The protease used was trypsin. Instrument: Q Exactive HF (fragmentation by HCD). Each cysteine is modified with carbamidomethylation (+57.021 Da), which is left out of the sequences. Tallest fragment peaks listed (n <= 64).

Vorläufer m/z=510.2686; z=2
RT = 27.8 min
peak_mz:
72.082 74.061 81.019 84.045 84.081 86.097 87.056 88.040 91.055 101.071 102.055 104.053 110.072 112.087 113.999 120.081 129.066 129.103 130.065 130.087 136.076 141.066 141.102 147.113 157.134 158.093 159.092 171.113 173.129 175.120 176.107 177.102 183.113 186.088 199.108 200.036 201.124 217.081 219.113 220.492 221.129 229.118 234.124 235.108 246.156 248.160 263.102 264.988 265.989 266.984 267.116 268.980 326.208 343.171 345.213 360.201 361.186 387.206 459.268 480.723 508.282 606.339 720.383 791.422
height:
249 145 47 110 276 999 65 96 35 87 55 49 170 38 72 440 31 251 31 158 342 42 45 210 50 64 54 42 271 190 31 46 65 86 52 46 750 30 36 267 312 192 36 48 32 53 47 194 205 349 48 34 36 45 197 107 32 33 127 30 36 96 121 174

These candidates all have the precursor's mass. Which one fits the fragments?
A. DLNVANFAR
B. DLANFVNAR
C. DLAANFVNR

DLANFVNAR, choice B. Matched b and y ions per candidate: 4 for A, 8 for B and 4 for C.

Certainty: firm
Peak annotations: Imm-V (72.08), Imm-L/I (86.10), Imm-N (87.06), a1 (88.04), Imm-R-NH3 (112.09), Imm-F (120.08), y1-NH3 (158.09), y1 (175.12), AN internal (186.09), a2 (201.12), b2 (229.12), y2 (246.16), y3-NH3 (343.17), y3 (360.20), NFV internal (361.19), y4 (459.27), y5 (606.34), y6 (720.38), y7 (791.42)